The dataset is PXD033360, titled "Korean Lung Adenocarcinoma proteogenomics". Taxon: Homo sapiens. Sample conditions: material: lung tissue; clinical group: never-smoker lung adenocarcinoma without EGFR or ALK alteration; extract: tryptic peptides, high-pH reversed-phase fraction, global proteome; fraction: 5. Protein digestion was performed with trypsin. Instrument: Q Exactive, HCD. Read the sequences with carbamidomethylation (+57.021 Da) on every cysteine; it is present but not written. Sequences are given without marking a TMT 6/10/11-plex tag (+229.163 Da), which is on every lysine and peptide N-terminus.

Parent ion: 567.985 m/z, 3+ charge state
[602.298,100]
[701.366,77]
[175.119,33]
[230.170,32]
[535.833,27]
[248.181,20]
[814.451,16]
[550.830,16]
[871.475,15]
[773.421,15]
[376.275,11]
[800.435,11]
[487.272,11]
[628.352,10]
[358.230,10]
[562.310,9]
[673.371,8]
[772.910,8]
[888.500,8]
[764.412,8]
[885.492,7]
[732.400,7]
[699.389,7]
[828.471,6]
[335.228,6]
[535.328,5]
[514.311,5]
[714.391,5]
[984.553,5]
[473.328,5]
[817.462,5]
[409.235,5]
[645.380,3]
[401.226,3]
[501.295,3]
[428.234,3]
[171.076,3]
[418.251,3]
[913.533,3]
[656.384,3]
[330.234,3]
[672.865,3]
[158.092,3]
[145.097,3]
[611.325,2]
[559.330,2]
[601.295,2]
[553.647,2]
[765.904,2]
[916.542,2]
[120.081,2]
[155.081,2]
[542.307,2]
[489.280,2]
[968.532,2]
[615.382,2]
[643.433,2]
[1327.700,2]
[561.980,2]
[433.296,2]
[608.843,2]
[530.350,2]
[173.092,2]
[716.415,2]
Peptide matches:
* QEDVIATANLSRR - almost certain, 99%
Molecular formula: C68[13C]4H125N22[15N]O24 | Share of listed intensity explained: 73% | Bonds covered: 10 of 12 | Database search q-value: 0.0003 | Protein match: Talin-1 (TLN1, Q9Y490) | Residues: 2198-2210 | Precursor neutral mass: 1700.933 Da
Marked peaks: 175.12 -> y1, 418.25 -> y3, 645.38 -> y5, 716.42 -> y6, 817.46 -> y7, 409.24 -> y7^2, 888.50 -> y8, 501.30 -> y9^2, 550.83 -> y10^2, 672.87 -> y12^2, 358.23 -> b1, 487.27 -> b2, 602.30 -> b3, 701.37 -> b4, 814.45 -> b5, 885.49 -> b6, 764.41 -> b12^2, 158.09 -> y1-NH3, 401.23 -> y3-NH3, 514.31 -> y4-NH3, 628.35 -> y5-NH3, 699.39 -> y6-NH3, 800.44 -> y7-NH3, 871.48 -> y8-NH3, 984.55 -> y9-NH3, 1327.70 -> y12-NH3, 968.53 -> b7-H2O, 330.23 -> a1, 673.37 -> a4, 561.98 -> prec-H2O^3, 562.31 -> prec-NH3^3, 145.10 -> internal AT-CO, 155.08 -> internal AT-H2O, 173.09 -> internal AT, 230.17 -> cleaved tag